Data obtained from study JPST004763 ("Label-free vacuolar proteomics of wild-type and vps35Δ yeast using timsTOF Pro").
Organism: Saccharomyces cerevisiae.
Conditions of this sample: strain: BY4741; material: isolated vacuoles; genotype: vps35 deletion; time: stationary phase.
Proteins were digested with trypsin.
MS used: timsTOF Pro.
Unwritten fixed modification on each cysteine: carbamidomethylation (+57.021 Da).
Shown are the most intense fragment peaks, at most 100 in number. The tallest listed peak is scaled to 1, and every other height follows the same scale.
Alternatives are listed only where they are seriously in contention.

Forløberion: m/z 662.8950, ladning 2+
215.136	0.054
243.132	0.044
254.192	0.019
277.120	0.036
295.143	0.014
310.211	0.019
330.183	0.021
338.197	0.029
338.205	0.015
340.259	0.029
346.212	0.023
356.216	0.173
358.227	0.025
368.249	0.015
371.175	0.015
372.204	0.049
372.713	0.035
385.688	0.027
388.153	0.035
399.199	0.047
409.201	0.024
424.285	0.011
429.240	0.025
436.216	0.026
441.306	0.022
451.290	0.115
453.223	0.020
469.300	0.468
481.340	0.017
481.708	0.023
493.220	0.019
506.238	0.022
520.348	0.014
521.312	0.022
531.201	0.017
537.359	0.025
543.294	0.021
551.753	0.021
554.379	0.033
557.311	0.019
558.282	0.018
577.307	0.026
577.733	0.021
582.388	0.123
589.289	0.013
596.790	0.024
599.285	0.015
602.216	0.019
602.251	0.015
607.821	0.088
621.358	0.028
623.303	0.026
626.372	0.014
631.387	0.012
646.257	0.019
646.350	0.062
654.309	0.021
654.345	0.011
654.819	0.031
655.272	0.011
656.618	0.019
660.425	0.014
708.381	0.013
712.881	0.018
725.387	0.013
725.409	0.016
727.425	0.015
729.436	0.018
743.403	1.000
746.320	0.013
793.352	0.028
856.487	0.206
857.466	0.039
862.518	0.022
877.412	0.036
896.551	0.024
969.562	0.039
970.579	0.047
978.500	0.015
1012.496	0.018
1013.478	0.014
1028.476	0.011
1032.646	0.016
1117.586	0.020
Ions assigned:
a2 215.136
b2 243.132
b3-H2O 338.205
int LLL 340.259
b3 356.216
y7^2 372.204
int PPGF 399.199
a4 441.306
b4-H2O 451.290
b4 469.300
b5 582.388
y6 646.350
y7-H2O 725.387
y7 743.403
y8 856.487
y9 969.562
Peptide: ELLLIPPGFPTK - 90%
Modifications: none
Calculated mass: 1323.7802 Da
Intensity explained: 62%
Cleavages seen: 5 of 11
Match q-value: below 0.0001
Source protein: SAGA complex subunit SGF29 (SGF29, P25554)
Position in protein: 182-193
Organism: Saccharomyces cerevisiae
Stretches of unproven order: E1-L2, P7-K12